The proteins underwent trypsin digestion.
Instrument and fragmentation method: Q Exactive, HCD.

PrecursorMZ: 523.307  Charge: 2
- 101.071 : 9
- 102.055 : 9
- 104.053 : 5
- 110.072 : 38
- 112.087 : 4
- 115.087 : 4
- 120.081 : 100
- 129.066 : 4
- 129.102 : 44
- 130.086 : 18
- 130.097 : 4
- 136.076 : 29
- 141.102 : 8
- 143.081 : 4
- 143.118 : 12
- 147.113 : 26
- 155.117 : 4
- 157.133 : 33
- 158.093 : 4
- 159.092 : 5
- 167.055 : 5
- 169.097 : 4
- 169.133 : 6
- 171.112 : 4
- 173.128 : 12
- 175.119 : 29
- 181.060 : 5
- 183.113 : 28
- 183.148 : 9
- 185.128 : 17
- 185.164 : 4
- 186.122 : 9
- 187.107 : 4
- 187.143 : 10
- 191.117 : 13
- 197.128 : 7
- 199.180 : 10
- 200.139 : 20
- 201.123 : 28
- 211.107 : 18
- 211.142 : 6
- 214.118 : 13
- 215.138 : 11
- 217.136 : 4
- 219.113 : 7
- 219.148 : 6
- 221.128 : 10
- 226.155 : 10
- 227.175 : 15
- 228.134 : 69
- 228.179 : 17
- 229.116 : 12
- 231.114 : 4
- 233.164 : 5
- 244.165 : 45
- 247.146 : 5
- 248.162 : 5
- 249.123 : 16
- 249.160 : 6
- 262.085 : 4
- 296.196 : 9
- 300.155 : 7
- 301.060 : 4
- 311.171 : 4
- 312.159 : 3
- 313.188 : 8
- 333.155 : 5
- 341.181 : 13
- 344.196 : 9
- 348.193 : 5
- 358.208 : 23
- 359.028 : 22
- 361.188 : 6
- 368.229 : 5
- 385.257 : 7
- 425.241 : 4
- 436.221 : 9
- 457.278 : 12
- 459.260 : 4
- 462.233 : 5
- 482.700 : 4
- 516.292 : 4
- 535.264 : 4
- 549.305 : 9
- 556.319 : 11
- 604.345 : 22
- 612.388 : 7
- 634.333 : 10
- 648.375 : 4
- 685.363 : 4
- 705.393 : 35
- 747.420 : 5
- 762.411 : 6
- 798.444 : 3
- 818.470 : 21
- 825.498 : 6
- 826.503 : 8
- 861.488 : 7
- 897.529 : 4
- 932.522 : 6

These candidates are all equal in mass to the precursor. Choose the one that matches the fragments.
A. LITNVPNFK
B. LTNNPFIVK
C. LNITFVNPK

Answer: C
Tally of matched b and y ions: 4 for A, 3 for B and 9 for C.

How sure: very strong, 99%
Peak labels:
m/z 120.081: imm F
m/z 129.102: y1-H2O
m/z 130.086: y1-NH3
m/z 147.113: y1
m/z 200.139: a2
m/z 211.107: b2-NH3
m/z 226.155: y2-H2O
m/z 228.134: b2
m/z 244.165: y2
m/z 311.171: internal VNP
m/z 341.181: y3-NH3
m/z 344.196: y6-H2O++
m/z 348.193: internal TFV
m/z 358.208: y3
m/z 361.188: internal FVN
m/z 425.241: b4-NH3
m/z 457.278: y4
m/z 462.233: internal TFVN
m/z 604.345: y5
m/z 705.393: y6
m/z 818.470: y7
m/z 932.522: y8